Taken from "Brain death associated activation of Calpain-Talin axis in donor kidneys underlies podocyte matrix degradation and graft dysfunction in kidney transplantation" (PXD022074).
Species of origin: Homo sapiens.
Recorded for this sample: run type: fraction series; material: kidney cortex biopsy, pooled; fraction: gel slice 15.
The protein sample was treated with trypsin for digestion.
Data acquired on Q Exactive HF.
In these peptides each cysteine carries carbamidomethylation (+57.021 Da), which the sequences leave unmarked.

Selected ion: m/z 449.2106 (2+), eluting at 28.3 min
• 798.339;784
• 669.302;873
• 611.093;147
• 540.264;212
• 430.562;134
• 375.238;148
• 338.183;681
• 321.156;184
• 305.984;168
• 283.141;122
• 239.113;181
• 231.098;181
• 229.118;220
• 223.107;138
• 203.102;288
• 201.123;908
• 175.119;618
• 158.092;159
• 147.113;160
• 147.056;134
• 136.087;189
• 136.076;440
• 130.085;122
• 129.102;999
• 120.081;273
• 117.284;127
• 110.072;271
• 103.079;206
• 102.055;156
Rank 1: VEEAMYR
ID confidence: 0.99
Modified residues: none
Molecular formula: C38H60N10O13S
Theoretical neutral mass: 896.4062 Da
Error: +0.5 ppm
Intensity explained: 57%
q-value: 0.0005
Source protein: Queuine tRNA-ribosyltransferase catalytic subunit 1 (QTRT1, Q9BXR0)
Protein positions: 171-177
Precursor neutral mass: 896.407 Da
Order not shown by the fragments: A4-M5
Assigned peaks:
immonium E: 102.055
immonium Y: 136.076
y(1)-NH3+: 158.092
y(1)+: 175.119
a(2)+: 201.123
b(2)+: 229.118
y(2)-NH3+: 321.156
y(2)+: 338.183
y(4)+: 540.264
y(5)+: 669.302
y(6)+: 798.339